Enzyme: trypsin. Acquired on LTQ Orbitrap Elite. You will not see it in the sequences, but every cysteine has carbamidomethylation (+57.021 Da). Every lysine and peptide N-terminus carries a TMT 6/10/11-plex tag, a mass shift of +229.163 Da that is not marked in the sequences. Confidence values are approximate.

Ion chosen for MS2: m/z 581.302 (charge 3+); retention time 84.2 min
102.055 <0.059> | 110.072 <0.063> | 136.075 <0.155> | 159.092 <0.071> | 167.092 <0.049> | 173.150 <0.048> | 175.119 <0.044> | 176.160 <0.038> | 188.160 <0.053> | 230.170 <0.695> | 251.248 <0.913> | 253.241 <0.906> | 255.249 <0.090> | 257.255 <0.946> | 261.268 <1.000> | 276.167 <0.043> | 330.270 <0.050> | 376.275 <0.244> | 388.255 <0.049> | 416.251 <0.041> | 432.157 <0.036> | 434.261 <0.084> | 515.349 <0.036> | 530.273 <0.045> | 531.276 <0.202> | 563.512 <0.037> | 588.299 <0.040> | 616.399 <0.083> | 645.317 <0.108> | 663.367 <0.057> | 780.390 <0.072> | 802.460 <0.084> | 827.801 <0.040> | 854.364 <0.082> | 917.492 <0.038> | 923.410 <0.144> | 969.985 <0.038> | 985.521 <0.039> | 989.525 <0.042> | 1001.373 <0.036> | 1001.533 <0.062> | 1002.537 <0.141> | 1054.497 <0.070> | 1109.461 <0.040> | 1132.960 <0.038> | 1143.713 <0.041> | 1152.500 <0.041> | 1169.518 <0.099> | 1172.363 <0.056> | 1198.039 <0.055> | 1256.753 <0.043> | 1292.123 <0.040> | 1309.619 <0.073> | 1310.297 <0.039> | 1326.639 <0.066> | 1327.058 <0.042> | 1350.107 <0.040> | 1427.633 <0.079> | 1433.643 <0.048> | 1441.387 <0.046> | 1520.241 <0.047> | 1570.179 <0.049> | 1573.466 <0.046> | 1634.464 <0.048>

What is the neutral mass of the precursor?
That works out to 1740.884 Da: (m/z − 1.00728) × 3.

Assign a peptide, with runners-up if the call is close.
WN[Deamidated]GGYDGETRK
Certainty: very high

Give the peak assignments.
cleaved tag at 230.170, y1 at 376.275, b2 at 531.276, Y immonium at 136.075, b6 at 923.410, b4 at 645.317, y5-NH3 at 802.460, y3-NH3 at 616.399, y10-NH3 at 1309.619, W immonium at 159.092, y10 at 1326.639, E immonium at 102.055, a1 at 388.255, b1 at 416.251, b3 at 588.299, b8 at 1109.461, y6-NH3 at 917.492, y2-NH3 at 515.349